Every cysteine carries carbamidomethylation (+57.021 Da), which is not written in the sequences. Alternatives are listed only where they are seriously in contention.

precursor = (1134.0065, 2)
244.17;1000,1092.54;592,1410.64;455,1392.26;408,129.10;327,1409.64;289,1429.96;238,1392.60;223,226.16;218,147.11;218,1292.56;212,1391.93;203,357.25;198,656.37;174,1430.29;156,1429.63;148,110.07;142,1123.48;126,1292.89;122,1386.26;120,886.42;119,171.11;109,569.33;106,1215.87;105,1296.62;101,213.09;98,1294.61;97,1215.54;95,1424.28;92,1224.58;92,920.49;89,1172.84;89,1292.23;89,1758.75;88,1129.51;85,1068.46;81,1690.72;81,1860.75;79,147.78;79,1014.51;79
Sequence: not identified
Neutral mass: 2265.998 Da

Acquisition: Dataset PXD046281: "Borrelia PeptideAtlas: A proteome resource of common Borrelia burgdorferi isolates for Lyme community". This one is from Borreliella burgdorferi. The sample: run type: fraction series; strain: B31-5A4; extract: total proteome, high pH reversed-phase fractionation; fraction: fraction 11.